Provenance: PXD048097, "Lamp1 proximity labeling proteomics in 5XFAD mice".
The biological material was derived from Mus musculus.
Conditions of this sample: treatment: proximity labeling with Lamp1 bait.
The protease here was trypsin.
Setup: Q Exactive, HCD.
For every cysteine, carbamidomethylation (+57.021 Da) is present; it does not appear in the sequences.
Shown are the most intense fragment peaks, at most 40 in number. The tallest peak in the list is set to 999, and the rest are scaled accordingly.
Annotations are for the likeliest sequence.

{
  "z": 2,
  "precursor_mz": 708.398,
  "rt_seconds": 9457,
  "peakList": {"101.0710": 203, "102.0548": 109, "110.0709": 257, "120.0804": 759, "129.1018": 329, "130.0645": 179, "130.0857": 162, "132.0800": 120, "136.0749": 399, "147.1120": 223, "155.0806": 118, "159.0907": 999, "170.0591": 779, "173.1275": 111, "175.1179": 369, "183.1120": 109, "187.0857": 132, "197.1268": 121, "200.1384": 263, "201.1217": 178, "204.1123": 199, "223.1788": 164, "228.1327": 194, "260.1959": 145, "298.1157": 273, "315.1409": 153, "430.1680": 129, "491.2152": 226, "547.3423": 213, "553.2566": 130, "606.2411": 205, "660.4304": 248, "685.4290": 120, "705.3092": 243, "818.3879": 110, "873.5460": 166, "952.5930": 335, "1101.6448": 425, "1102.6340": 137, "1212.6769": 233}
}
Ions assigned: y1 = 147.1120; y2 = 260.1959; y5 = 547.3423; y6 = 660.4304; y8 = 873.5460; y10 = 1101.6448; b2 = 315.1409; b3 = 430.1680; y1-H2O = 129.1018; y1-NH3 = 130.0857; y11-NH3 = 1212.6769; b2-NH3 = 298.1157; immonium Q = 101.0710; immonium W = 159.0907
Ranking:
#1 WQDLNVISSLLK (prob. 0.99)
Molecular formula: C65H106N16O19
Calculated monoisotopic mass: 1414.7820 Da
Backbone bonds with an ion: 7 of 11
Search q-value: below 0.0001
Taxon: Mus musculus
Order taken from the database: W1-Q2, N5-V6, S8-L10